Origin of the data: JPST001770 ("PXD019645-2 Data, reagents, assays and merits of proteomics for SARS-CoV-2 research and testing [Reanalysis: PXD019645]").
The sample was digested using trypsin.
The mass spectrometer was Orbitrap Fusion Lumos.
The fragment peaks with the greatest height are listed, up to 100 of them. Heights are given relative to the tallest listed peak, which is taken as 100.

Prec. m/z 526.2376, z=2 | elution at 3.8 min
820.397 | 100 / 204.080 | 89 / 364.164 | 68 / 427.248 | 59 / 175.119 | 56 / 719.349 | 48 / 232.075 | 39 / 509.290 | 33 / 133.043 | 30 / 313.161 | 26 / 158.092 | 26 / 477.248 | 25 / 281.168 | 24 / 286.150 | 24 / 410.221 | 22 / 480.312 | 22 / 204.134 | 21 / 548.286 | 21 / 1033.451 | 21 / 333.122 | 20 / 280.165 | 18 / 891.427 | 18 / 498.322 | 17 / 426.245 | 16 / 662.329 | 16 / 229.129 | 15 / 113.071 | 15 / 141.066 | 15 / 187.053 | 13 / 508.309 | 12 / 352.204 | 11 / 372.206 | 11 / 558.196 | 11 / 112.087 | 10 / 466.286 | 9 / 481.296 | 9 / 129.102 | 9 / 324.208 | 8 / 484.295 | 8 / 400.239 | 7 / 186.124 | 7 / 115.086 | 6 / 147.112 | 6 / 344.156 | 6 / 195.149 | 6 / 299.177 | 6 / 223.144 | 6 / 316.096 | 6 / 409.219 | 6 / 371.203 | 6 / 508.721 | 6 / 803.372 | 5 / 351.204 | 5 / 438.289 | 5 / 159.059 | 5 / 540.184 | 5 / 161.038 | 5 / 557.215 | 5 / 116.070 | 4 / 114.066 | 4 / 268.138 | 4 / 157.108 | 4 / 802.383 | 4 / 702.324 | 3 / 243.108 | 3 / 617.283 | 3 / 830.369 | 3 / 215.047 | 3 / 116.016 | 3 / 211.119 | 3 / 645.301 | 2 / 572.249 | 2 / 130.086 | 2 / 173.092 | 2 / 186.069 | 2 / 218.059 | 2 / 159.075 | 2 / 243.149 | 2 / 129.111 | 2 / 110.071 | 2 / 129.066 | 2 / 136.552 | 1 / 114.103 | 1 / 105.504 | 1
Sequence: C[+57.0215]ATGNALC[+57.0215]GK [confident, 99%]
Elemental formula: C40H70N14O15S2
Calculated mass: 1050.4587 Da
Order not shown by the fragments: none
Interpreted peaks:
y1-H2O	129.102
y1-NH3	130.086
a1	133.043
TG-H2O internal	141.066
y1	147.112
TG internal	159.075
AT internal	173.092
y2-H2O	186.124
a2	204.080
y2	204.134
C[+57.0215]G internal	218.059
b2	232.075
GNA internal	243.108
b3	333.122
ATGN internal	344.156
y3	364.164
y4	477.248
y5	548.286
b6-H2O	557.215
b6-NH3	558.196
y6-NH3	645.301
y6	662.329
y7-NH3	702.324
y7	719.349
y8-H2O	802.383
y8-NH3	803.372
y8	820.397
y9	891.427